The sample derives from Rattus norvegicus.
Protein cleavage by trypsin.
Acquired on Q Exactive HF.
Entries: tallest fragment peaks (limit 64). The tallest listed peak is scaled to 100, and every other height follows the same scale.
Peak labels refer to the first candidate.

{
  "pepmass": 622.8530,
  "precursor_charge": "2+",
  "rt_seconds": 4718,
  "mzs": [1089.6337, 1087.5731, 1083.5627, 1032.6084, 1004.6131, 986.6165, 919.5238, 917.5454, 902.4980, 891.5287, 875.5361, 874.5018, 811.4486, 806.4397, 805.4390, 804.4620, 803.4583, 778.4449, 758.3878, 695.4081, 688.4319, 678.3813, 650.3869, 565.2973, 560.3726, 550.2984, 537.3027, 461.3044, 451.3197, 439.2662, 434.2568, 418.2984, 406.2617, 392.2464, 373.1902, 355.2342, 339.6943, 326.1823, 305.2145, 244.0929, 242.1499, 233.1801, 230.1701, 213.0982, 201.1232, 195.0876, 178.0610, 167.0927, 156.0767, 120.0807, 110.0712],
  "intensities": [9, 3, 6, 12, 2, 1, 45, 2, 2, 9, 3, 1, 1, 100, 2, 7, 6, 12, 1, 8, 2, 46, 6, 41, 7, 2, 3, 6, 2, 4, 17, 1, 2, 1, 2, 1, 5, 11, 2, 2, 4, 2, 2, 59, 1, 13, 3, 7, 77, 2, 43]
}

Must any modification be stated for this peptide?
Modified: yes (a TMTpro tag on the N-terminus).

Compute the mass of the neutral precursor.
That works out to 1243.691 Da: (m/z − 1.00728) × 2.

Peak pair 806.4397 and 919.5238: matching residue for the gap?
Gap: 113.0841 | Match: leucine or isoleucine (L/I) | Residue mass: 113.0841

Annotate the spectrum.
110.0712 imm H | 156.0767 y1+ | 195.0876 y2-H2O+ | 213.0982 y2+ | 242.1499 internal LQ | 305.2145 cleaved tag | 326.1823 y3+ | 355.2342 internal LQL | 373.1902 internal MLQ | 406.2617 a1+ | 434.2568 b1+ | 439.2662 y4+ | 537.3027 a2+ | 550.2984 y5-NH3+ | 565.2973 b2+ | 650.3869 a3+ | 678.3813 b3+ | 778.4449 a4+ | 806.4397 b4+ | 811.4486 y7+ | 891.5287 a5+ | 902.4980 b5-NH3+ | 919.5238 b5+ | 1004.6131 a6+ | 1032.6084 b6+ | 1089.6337 b7+

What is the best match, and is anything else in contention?
[+304.2071]-EMLQLLGH (0.99)

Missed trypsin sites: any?
No, none.

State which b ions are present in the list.
b1, b2, b3, b4, b5, b6 and b7.